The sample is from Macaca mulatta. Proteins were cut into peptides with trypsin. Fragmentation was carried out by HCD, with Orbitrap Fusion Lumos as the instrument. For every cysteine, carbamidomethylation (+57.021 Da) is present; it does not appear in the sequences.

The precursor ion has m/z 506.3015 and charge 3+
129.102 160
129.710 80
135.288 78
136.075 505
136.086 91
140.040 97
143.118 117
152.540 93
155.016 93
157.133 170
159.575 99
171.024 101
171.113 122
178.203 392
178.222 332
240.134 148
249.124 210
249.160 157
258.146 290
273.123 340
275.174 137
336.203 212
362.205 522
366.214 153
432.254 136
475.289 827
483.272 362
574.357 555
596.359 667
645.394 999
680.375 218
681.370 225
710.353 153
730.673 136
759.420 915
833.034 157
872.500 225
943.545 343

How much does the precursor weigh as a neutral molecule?
That works out to 1515.883 Da: (m/z − 1.00728) × 3.

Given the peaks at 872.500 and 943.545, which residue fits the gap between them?
The separation is 71.045, consistent with alanine (A) at residue mass 71.037.

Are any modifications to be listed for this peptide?
No.

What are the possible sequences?
VVHFIYIAVLSQK, high

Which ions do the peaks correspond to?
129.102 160 y1-18
129.710 80 unassigned
135.288 78 unassigned
136.075 505 immonium Y
136.086 91 unassigned
140.040 97 unassigned
143.118 117 internal-AV-28
152.540 93 unassigned
155.016 93 unassigned
157.133 170 unassigned
159.575 99 unassigned
171.024 101 unassigned
171.113 122 internal-AV
178.203 392 unassigned
178.222 332 unassigned
240.134 148 unassigned
249.124 210 unassigned
249.160 157 unassigned
258.146 290 y2-17
273.123 340 unassigned
275.174 137 y2
336.203 212 b3
362.205 522 y3
366.214 153 unassigned
432.254 136 unassigned
475.289 827 y4
483.272 362 b4
574.357 555 y5
596.359 667 b5
645.394 999 y6
680.375 218 unassigned
681.370 225 unassigned
710.353 153 unassigned
730.673 136 unassigned
759.420 915 b6
833.034 157 unassigned
872.500 225 b7
943.545 343 b8

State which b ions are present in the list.
b3, b4, b5, b6, b7 and b8.

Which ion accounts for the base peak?
The peak at m/z 645.394 is y6: the last 6 residues (AVLSQK), charge 1+.